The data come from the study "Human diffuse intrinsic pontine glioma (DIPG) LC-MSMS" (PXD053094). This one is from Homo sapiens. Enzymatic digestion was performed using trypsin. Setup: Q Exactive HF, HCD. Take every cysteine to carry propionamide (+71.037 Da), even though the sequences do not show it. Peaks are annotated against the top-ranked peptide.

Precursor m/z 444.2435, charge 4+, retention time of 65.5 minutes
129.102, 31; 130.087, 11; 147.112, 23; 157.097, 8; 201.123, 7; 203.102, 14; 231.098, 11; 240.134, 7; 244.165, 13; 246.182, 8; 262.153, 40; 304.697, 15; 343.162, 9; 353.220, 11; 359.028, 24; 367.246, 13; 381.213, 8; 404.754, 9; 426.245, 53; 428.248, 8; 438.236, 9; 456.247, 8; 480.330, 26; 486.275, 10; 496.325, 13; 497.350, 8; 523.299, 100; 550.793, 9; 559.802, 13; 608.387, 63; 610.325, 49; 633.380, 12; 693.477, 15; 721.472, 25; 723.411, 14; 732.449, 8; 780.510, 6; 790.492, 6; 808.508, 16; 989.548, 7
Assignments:
y1+: 147.112
y2+: 246.182
y4+: 496.325
y5+: 633.380
y6+: 732.449
y8+: 989.548
y9++: 559.802
y10++: 610.325
b5+: 456.247
y1-H2O+: 129.102
y1-NH3+: 130.087
y8-H2O++: 486.275
y9-H2O++: 550.793
b4-H2O+: 381.213
b5-H2O+: 438.236
a5+: 428.248
Proposed sequence: EGVIGVTEEQVHHIVK (99%)
Mods: none
Calculated monoisotopic mass: 1772.9421 Da
Mass error: +1.6 ppm
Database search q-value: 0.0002
Protein match: SUN domain-containing protein 2 (SUN2, Q9UH99)
Location: 518-533
Neutral mass: 1772.945 Da
Stretches of unproven order: E1-G5, E9-Q10, H13-I14